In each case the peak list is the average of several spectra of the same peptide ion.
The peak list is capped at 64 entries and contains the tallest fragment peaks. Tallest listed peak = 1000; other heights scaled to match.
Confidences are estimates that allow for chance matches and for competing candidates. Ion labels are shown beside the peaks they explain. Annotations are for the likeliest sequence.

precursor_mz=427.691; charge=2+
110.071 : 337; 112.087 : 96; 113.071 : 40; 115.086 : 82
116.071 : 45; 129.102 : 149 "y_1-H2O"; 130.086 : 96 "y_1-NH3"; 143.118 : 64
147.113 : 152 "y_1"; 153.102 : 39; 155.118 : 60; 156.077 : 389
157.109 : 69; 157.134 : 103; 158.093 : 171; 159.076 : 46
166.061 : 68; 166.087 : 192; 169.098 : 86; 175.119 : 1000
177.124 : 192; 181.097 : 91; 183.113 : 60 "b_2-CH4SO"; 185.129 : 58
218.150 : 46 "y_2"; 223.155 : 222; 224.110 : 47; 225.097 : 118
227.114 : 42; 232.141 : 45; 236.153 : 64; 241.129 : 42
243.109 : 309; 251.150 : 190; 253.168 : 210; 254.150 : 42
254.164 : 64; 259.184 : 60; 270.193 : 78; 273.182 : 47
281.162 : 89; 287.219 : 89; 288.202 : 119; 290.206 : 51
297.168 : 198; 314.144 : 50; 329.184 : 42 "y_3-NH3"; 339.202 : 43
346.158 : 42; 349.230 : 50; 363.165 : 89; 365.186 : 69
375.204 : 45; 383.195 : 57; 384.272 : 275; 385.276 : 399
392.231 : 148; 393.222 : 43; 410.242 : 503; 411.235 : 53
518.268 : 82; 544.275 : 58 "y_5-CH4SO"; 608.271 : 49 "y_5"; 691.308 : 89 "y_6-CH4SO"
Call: VM(+15.99)N(+0.98)M(+15.99)QAK 90%
Mods: oxidation on M2, deamidation on N3 and oxidation on M4
Elemental formula: C33H59N9O13S2
Protein: Large ribosomal subunit protein bL25 (rplY, P68919)
Taxon: Escherichia coli
Order not shown by the fragments: V1-M2, N3-Q5

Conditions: The sample was taken from Escherichia coli. These are HCD spectra.